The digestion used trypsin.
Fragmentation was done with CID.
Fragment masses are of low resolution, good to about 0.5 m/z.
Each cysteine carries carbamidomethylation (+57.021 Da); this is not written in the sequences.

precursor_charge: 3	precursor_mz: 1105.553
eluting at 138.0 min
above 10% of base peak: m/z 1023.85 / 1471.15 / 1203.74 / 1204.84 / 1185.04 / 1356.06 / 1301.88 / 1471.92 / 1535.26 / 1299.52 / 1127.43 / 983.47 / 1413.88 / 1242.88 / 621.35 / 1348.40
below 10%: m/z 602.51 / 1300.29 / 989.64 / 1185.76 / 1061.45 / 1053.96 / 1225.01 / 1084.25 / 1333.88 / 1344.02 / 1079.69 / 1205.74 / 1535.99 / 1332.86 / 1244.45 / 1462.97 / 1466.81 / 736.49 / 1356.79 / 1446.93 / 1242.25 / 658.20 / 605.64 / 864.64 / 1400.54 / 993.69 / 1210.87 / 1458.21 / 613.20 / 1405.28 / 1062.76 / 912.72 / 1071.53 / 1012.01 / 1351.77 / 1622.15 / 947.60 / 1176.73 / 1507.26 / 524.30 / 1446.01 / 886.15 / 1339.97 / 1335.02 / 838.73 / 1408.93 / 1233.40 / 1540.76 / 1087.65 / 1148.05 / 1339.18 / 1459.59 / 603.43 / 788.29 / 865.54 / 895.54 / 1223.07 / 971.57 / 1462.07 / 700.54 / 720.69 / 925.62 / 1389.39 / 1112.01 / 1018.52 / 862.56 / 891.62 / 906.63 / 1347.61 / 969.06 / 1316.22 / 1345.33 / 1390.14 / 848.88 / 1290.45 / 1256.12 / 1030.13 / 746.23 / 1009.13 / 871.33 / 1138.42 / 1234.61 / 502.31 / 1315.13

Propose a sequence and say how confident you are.
* FVKDDLNDDFETSLTELEPLEKDAYIVR (prob. 99%)

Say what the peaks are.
{"y26+++": 1023.85, "y25++": 1471.15, "y10": 1203.74, "y10 13C": 1204.84, "y20++": 1185.04, "y23++": 1356.06, "y22++": 1299.52, "y19++": 1127.43, "y5": 621.35, "y10++": 602.51, "y10-H2O": 1185.76, "y18++": 1053.96, "y11": 1332.86, "y6": 736.49, "y21++": 1242.25, "y7": 864.64, "y7 13C": 865.54}

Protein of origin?
ABC transporter ATP-binding protein (NWMN_0780, A0A0H3K7P8), residues 240 to 267.